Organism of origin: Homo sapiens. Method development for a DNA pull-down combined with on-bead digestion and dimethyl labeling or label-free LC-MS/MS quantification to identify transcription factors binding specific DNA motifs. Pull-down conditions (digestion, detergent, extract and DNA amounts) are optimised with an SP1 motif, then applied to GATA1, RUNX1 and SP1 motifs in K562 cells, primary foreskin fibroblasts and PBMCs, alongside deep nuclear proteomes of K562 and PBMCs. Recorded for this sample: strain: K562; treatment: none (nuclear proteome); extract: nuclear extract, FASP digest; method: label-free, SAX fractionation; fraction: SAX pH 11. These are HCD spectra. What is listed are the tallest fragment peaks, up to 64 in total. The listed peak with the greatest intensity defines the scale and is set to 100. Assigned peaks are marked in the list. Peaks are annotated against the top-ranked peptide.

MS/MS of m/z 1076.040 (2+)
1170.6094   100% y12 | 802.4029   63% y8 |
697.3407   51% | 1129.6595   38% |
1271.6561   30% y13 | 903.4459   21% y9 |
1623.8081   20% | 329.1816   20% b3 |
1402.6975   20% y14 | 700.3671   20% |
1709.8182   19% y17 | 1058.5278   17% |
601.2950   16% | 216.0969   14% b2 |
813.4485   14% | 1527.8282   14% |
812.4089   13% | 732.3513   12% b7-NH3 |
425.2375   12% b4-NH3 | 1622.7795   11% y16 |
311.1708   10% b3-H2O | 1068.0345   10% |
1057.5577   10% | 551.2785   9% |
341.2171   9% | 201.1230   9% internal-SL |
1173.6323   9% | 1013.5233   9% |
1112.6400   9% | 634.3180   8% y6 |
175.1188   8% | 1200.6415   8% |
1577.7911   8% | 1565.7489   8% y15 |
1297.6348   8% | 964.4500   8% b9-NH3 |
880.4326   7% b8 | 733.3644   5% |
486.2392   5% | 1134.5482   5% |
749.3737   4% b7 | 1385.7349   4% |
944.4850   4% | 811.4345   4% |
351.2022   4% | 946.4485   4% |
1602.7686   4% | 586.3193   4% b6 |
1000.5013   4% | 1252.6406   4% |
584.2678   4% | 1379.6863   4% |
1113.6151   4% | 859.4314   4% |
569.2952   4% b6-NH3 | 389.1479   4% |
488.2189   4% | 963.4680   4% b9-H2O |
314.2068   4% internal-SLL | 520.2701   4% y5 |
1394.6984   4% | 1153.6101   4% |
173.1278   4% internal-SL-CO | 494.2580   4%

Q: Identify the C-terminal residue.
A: That is lysine (K).

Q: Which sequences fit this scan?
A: QSLLSGYMTPGLTPANSQASK
Match confidence: firm, 99%
Other possibilities: -